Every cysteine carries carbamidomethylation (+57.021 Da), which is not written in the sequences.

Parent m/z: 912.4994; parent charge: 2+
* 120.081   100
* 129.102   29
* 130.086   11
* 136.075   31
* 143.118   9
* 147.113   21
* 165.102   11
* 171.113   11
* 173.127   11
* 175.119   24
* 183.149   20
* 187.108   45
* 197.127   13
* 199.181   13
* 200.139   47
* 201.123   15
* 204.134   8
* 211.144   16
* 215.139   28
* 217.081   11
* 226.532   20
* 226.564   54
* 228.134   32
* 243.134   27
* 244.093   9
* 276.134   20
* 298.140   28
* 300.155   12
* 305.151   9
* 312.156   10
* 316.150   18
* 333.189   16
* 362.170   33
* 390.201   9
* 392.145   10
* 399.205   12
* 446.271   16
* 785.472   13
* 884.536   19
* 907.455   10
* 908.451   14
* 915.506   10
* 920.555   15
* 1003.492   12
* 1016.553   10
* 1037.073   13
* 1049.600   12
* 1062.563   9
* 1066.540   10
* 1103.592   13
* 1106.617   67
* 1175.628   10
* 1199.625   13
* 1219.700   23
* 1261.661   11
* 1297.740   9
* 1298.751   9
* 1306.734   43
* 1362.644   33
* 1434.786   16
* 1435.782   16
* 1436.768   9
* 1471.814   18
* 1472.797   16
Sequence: ELFQSLGETFLIITGR [secure, 99%]
Monoisotopic mass: 1822.9829 Da; Mass error: +0.7 ppm; Share of listed intensity explained: 34%; Bond coverage: 10 of 15; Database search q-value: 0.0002; Protein's organism: Fervidobacterium pennivorans; Order not shown by the fragments: E1-L2, T9-I12, T14-G15
Assignments: [(120.081, "imm. F"), (175.119, "y1"), (215.139, "a2"), (243.134, "b2"), (300.155, "int LGE"), (333.189, "y3"), (390.201, "b3"), (446.271, "y4"), (920.555, "y8"), (1049.600, "y9"), (1106.617, "y10"), (1219.700, "y11"), (1306.734, "y12"), (1434.786, "y13"), (1435.782, "y13 13C")]

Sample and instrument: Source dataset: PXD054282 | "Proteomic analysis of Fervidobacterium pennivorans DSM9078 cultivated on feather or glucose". The material is from Fervidobacterium pennivorans DSM 9078. The protease here was trypsin. The instrument was Orbitrap Exploris 480.